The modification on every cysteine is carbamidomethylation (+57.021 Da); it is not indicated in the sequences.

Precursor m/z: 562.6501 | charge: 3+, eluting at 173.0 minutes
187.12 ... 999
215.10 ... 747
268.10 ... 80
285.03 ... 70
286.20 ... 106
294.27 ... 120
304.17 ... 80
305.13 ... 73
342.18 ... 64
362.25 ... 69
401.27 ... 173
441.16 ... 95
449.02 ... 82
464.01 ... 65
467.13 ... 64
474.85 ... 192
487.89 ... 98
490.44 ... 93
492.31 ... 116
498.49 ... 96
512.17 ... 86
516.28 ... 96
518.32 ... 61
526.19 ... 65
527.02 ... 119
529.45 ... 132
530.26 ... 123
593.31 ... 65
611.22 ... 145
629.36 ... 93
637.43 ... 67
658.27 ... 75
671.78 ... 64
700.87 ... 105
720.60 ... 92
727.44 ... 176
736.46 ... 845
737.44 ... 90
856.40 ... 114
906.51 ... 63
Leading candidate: TLADEVGYSLHVILR
Confidence: 99%
Modifications: none | Error: +8.1 ppm | Share of listed intensity explained: 63% | Bonds covered: 4 of 14 | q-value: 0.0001 | Measured neutral mass: 1684.928 Da
Fragment matches: 637.43 (y5); 529.45 (y9++); 700.87 (y12++); 736.46 (y13++); 215.10 (b2); 286.20 (b3); 629.36 (b6); 727.44 (y13-H2O++); 268.10 (b3-H2O); 512.17 (b5-H2O); 611.22 (b6-H2O); 516.28 (b10-H2O++); 187.12 (a2); 401.27 (y3 or b4)

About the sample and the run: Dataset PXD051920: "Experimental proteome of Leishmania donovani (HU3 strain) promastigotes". The sample was taken from Leishmania donovani. Proteins were cut into peptides with trypsin. The instrument used was LTQ Orbitrap Velos. Expect fragment mass errors of up to 0.5 m/z.